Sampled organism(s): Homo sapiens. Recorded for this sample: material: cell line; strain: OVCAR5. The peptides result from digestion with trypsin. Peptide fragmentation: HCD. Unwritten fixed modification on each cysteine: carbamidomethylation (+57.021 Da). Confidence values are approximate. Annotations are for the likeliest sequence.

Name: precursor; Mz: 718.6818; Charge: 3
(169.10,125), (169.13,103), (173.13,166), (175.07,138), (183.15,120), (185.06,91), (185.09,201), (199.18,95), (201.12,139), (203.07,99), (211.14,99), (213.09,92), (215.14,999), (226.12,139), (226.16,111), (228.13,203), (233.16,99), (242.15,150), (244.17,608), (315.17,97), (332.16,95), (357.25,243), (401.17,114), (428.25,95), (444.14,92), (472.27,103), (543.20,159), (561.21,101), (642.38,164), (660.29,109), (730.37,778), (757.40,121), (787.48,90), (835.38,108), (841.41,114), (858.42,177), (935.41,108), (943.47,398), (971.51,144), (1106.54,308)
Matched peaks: y2 at 244.17; y3 at 357.25; y4 at 472.27; y6 at 642.38; y7 at 757.40; y9 at 943.47; y10 at 1106.54; b2 at 203.07; b6 at 561.21; b7 at 660.29; b9 at 935.41; y2-H2O at 226.16; b2-H2O at 185.06; b5-H2O at 444.14; b6-H2O at 543.20; a2 at 175.07; int(DGLD) at 401.17
Best match: DSDGSVVQFLYGEDGLDIPK
ID confidence: very strong
Molecular formula: C95H144N22O35
Explained intensity: 41%
Bond coverage: 11 of 19
Order taken from the database: D1-S2, D3-V6, Q8-F9, G12-E13, G15-L16, P19-K20